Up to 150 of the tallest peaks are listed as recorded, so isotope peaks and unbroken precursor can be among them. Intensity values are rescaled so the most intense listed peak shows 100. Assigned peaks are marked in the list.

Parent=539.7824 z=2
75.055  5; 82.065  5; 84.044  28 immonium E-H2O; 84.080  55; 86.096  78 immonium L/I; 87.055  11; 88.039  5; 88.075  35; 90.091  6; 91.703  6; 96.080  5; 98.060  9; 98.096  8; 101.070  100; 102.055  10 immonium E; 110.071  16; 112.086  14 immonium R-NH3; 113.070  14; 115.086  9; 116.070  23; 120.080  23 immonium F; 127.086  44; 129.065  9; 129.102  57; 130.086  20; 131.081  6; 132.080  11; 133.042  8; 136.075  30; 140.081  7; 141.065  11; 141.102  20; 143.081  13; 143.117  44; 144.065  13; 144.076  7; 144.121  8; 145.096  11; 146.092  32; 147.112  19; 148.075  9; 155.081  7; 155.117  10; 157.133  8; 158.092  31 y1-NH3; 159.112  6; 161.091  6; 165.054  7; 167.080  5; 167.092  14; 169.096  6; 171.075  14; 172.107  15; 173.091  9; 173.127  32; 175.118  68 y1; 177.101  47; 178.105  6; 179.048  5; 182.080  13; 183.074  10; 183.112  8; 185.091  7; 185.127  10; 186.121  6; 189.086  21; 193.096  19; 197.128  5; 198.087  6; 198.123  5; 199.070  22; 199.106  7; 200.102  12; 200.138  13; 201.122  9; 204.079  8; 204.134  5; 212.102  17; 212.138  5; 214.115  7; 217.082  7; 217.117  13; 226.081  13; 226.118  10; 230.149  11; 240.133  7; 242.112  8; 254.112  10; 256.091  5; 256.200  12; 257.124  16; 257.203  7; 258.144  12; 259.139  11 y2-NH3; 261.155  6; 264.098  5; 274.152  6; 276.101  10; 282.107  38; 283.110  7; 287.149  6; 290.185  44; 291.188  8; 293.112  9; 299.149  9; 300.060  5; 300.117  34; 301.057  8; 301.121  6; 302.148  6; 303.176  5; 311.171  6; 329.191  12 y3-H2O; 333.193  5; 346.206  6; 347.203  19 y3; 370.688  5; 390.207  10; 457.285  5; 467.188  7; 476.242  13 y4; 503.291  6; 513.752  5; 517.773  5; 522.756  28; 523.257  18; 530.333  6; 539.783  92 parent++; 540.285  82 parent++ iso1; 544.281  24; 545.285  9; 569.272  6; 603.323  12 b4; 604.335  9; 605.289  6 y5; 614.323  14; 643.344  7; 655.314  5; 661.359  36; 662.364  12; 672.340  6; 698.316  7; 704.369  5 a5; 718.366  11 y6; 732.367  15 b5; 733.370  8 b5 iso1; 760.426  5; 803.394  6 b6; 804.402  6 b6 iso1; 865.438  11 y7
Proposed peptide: [+57.0215]-RFLEEATR
ID confidence: 60%
Neutral mass: 1077.550 Da

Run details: Digested with trypsin. The experiment used HCD for fragmentation.